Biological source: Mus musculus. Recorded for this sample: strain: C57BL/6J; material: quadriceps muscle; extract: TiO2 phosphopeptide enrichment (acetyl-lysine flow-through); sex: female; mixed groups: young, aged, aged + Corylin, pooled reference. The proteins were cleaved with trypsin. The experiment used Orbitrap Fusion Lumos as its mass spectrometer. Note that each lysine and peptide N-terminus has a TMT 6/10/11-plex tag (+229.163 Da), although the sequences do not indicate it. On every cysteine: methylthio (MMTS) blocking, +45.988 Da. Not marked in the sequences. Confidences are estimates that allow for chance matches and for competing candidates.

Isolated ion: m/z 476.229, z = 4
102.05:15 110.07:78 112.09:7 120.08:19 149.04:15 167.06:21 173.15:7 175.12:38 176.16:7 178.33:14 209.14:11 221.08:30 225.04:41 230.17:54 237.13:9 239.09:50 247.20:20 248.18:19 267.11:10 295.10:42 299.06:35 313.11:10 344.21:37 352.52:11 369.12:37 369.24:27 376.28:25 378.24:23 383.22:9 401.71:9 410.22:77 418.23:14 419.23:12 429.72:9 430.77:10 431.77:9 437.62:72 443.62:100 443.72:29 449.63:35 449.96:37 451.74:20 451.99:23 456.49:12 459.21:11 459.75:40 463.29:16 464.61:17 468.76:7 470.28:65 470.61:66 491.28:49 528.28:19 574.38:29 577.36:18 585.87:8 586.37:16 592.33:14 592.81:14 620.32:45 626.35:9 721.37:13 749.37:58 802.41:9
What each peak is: 175.12 = y1+ +R; 383.22 = y3+ +AH; 459.21 = y7++; 344.21 = b1+ +N; 491.28 = b2+ +F; 620.32 = b3+ +E; 749.37 = b4+ +E; 443.72 = b5++ +H; 410.22 = y7-H3PO4++; 459.75 = y8-H3PO4++; 528.28 = y9-H3PO4++; 592.81 = y10-H3PO4++; 463.29 = a2+; 592.33 = a3+; 721.37 = a4+; 451.74 = parent-H3PO4++++; 102.05 = imm(E); 110.07 = imm(H); 112.09 = imm(R-NH3); 120.08 = imm(F); 230.17 = intact tag; 451.99 = parent-H3PO4++++ M+1
Call: NFEEHVPRNS(ph)AHR (prob. 99%)
Molecular formula: C75[13C]4H122N26[15N]O26P
Theoretical neutral mass: 1900.8896 Da
Share of listed intensity explained: 40%
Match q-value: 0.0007
Precursor neutral mass: 1900.887 Da
Order not shown by the fragments: P7-S10, A11-H12